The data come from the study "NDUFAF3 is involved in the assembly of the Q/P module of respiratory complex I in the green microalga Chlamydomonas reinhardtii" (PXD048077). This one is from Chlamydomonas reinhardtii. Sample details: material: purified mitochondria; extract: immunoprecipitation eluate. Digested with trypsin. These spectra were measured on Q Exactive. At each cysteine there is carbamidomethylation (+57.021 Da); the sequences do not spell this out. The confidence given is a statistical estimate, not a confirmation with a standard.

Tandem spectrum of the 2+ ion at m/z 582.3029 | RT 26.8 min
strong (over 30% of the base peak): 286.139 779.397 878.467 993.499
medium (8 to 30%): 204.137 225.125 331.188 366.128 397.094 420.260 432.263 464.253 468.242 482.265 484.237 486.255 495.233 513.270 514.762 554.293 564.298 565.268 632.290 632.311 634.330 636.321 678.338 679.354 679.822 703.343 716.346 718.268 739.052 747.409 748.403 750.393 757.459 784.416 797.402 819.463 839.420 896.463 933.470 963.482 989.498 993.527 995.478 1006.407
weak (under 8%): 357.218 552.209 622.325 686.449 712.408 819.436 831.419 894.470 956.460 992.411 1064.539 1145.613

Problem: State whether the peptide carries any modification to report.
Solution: Nope.

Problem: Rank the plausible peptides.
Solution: VADVTLESAMK (confidence 99%)

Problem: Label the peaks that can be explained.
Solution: y7 (779.397), y9 (993.499), b3 (286.139), y8 (878.467), b5-H2O (468.242), y5 (565.268), b8-H2O (797.402), b5 (486.255), y6 (678.338), y10 (1064.539)

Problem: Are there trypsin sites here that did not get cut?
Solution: No missed sites.

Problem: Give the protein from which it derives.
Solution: Uncharacterized protein (CHLRE_02g142126v5, A8JDK1), residues 2 to 12.